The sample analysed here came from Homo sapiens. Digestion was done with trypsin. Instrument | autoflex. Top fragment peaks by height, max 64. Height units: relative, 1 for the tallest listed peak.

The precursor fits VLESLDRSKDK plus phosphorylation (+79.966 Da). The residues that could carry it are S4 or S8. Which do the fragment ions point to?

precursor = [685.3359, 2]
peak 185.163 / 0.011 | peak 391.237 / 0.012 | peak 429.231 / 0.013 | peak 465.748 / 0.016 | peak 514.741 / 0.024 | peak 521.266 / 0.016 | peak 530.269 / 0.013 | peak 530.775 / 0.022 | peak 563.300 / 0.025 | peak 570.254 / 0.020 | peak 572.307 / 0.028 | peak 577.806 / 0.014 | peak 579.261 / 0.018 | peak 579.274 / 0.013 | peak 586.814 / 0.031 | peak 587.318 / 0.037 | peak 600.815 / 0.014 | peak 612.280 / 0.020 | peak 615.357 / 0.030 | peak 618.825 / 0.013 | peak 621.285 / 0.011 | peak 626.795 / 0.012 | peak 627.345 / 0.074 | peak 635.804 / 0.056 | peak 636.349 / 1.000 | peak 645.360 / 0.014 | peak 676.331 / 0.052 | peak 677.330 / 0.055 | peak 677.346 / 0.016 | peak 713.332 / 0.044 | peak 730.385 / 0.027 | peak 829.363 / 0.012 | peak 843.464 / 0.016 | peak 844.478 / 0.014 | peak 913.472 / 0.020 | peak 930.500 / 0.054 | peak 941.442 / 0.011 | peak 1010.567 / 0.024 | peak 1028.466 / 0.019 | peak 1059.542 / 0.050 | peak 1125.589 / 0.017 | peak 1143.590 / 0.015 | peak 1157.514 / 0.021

Result: site S8, VLESLDRS[Phospho]KDK. There is a fit between b4 at 429.231, y5 at 713.332 and y7 at 941.442 and S8, and none between b4 at 429.231, y5 at 713.332 and y7 at 941.442 and S4.

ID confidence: firm
Assignments: 185.163 a2; 429.231 b4; 465.748 y8-H3PO4^2; 514.741 y8^2; 530.269 y9-H3PO4^2; 563.300 b10-H3PO4^2; 570.254 y9-H2O^2; 579.261 y9^2; 586.814 y10-H3PO4^2; 587.318 y10-H3PO4^2 M+1; 612.280 b10^2; 615.357 y5-H3PO4; 626.795 y10-H2O^2; 635.804 y10^2; 636.349 parent-H3PO4^2; 676.331 parent-H2O^2; 713.332 y5; 730.385 y6-H3PO4; 843.464 y7-H3PO4; 930.500 y8-H3PO4; 941.442 y7; 1010.567 b9-H3PO4; 1028.466 y8; 1059.542 y9-H3PO4; 1125.589 b10-H3PO4; 1157.514 y9